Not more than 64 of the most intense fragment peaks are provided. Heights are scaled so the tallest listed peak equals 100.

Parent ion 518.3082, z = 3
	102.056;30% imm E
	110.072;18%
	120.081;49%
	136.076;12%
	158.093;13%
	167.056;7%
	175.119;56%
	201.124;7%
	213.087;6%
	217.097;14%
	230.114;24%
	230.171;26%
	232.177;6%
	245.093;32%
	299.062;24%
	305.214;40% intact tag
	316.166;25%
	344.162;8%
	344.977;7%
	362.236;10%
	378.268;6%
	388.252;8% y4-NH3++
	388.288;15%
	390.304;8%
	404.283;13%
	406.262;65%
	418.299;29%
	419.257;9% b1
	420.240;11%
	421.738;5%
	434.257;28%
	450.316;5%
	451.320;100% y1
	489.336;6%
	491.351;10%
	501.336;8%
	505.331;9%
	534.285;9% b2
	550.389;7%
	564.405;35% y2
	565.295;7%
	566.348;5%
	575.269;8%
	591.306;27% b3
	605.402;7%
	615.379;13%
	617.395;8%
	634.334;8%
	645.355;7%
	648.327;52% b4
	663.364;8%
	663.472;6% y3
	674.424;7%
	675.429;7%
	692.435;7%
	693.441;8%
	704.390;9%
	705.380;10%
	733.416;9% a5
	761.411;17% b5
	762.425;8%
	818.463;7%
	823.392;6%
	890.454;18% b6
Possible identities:
- [TMTpro]-NDGGLEVIK[TMTpro], probability 0.90
PTMs: a TMTpro tag on the N-terminus and a TMTpro tag on K9
Formula: C56[13C]14H119N13[15N]4O21
Matched intensity: 34%
Backbone bonds with an ion: 8 of 8
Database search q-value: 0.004
Protein: Glutamine synthetase cytosolic isozyme 1-3 (GLN1-3, Q9LVI8)
Position in protein: 259-267
Precursor neutral mass: 1551.903 Da

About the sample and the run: Sample: Arabidopsis thaliana. Experimental condition: material: seedlings; medium: MS solid medium. Digested with trypsin. Fragment spectra were generated by HCD and measured on Q Exactive HF.